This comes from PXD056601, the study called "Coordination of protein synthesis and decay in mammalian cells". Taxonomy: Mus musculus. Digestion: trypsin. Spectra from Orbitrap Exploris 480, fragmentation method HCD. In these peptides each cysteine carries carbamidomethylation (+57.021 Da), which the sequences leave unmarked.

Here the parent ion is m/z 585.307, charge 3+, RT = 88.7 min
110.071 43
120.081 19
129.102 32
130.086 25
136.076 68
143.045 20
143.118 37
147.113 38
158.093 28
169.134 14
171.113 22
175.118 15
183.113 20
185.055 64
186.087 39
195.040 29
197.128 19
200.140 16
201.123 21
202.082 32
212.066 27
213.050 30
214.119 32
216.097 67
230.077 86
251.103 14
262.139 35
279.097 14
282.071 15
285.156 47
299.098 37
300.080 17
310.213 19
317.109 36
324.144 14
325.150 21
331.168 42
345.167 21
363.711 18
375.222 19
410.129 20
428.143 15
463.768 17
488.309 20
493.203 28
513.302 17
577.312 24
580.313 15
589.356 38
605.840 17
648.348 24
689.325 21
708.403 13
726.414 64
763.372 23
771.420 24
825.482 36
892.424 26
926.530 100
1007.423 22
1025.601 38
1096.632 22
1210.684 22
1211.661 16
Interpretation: DNSQVNAVTVHTLLDK (prob. 0.99)
PTMs: none
Theoretical neutral mass: 1752.9006 Da
Matched intensity: 64%
Bond coverage: 13 of 15
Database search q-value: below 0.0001
Protein: Caveolae-associated protein 2 (Cavin2, Q63918)
Protein positions: 49-64
Taxon: Mus musculus
Order not shown by the fragments: D1-N2, Q4-V5
Assigned peaks:
immonium H	110.071
y1-H2O	129.102
y1-NH3	130.086
int AV-CO	143.118
y1	147.113
int NA-CO	158.093
int AV	171.113
int VT-H2O	183.113
int NA	186.087
int VT	201.123
a2	202.082
b2-H2O	212.066
b2-NH3	213.050
int VN	214.119
int SQ	216.097
b2	230.077
y2	262.139
int VNA	285.156
b3-H2O	299.098
b3-NH3	300.080
b3	317.109
y6++	363.711
y3	375.222
b4-NH3	428.143
y8++	463.768
y4	488.309
y9++	513.302
y5	589.356
y11++	605.840
y6-H2O	708.403
y6	726.414
y7	825.482
y8	926.530
y9	1025.601
y10	1096.632
y11	1210.684